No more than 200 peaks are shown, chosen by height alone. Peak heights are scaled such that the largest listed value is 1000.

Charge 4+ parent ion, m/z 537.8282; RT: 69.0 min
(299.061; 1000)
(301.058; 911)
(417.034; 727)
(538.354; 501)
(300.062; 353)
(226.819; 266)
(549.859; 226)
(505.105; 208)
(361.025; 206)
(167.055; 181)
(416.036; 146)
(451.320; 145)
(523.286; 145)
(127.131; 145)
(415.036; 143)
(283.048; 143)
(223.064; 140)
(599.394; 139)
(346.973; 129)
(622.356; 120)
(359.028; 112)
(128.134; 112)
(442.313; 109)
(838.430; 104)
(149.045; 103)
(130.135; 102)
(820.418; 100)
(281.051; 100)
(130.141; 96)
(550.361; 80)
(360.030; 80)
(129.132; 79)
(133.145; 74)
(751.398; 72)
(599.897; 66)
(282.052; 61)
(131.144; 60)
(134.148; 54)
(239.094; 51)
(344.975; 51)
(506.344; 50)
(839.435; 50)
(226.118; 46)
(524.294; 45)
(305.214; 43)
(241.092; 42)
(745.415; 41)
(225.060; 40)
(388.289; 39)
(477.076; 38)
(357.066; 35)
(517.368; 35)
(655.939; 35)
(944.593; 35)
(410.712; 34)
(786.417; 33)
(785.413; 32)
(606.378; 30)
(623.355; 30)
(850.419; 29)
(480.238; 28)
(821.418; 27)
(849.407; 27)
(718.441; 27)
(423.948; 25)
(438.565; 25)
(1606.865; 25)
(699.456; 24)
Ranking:
1) (tmtpro)-SMVESLVSQK(tmtpro)K(tmtpro), very high
PTMs: a TMTpro tag on the N-terminus, a TMTpro tag on K10 and a TMTpro tag on K11
Molecular formula: C76[13C]21H169N17[15N]6O27S
Monoisotopic mass: 2147.2806 Da
Precursor mass error: +1.5 ppm
Intensity explained: 27%
Bonds covered: 9 of 10
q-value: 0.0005
Protein: Cysteine--tRNA ligase (cysS, Q6MKR7)
Species: Bdellovibrio bacteriovorus
What each peak is: {"451.32": "y1", "442.31": "y2^2", "506.34": "y3^2", "549.86": "y4^2", "599.39": "y5^2", "655.94": "y6^2", "699.46": "y7^2", "523.29": "b2", "622.36": "b3", "751.40": "b4", "838.43": "b5", "820.42": "b5-H2O", "305.21": "whole tag", "127.13": "reporter", "128.13": "reporter", "129.13": "reporter", "130.14": "reporter", "130.14": "reporter", "131.14": "reporter", "133.15": "reporter", "134.15": "reporter", "524.29": "b2+i", "550.36": "y4^2+i", "599.90": "y5^2+i", "623.36": "b3+i", "821.42": "b5-H2O+i", "839.44": "b5+i"}

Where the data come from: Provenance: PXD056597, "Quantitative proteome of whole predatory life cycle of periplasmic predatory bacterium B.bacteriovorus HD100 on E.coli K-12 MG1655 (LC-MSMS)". Sample origin: Bdellovibrio bacteriovorus HD100. Sample details: strain: HD100 and K-12 MG1655; material: cell pellet; genotype: wild type; medium: Ca/HEPES buffer. Cleaved with trypsin. The experiment used Orbitrap Fusion Lumos as its mass spectrometer.